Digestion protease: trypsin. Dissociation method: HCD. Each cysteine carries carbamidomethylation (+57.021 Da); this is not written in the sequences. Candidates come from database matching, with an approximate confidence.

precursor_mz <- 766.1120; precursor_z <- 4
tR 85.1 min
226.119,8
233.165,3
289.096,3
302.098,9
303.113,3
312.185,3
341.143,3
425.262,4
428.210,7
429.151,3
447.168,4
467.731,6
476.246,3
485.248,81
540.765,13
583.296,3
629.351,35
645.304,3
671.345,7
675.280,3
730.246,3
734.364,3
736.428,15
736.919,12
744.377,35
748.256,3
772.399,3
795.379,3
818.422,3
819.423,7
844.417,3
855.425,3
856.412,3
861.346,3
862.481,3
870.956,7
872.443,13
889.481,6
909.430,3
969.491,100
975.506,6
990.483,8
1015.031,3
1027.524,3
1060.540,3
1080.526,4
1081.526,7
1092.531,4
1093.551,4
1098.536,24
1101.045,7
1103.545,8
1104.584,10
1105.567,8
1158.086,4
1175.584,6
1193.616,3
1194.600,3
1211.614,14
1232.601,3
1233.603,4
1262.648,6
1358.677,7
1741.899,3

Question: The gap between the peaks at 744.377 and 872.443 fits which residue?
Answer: Taking the difference yields 128.066, in agreement with glutamine (Q), residue mass 128.059.

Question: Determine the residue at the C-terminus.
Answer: Arginine, written R.

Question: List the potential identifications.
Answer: {"GEDSGCAALGDCKPLTAFLEPQN[Deamidated]GFLHR": "confident"}

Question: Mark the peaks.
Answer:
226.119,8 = int. PQ
233.165,3 = none
289.096,3 = int. GCA
302.098,9 = b3+
303.113,3 = int. CAA
312.185,3 = none
341.143,3 = int. PQN[Deamidated]
425.262,4 = y3+
428.210,7 = y7-NH3++
429.151,3 = none
447.168,4 = none
467.731,6 = none
476.246,3 = none
485.248,81 = y8++
540.765,13 = y9-H2O++
583.296,3 = none
629.351,35 = y5+
645.304,3 = none
671.345,7 = none
675.280,3 = none
730.246,3 = b8-H2O+
734.364,3 = y19+++
736.428,15 = none
736.919,12 = none
744.377,35 = y6+
748.256,3 = b8+
772.399,3 = none
795.379,3 = none
818.422,3 = none
819.423,7 = y22+++
844.417,3 = none
855.425,3 = none
856.412,3 = none
861.346,3 = b9+
862.481,3 = none
870.956,7 = y15++
872.443,13 = y7+
889.481,6 = none
909.430,3 = none
969.491,100 = y8+
975.506,6 = none
990.483,8 = none
1015.031,3 = none
1027.524,3 = none
1060.540,3 = none
1080.526,4 = y9-H2O+
1081.526,7 = none
1092.531,4 = y19-NH3++
1093.551,4 = none
1098.536,24 = y9+
1101.045,7 = y19++
1103.545,8 = none
1104.584,10 = none
1105.567,8 = none
1158.086,4 = none
1175.584,6 = none
1193.616,3 = y10-H2O+
1194.600,3 = y10-NH3+
1211.614,14 = y10+
1232.601,3 = none
1233.603,4 = none
1262.648,6 = none
1358.677,7 = y11+
1741.899,3 = none

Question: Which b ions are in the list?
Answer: b3, b8 and b9.

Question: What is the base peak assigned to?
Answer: The signal at m/z 969.491 is annotated y8+: the last 8 residues (PQNGFLHR), charge 1+.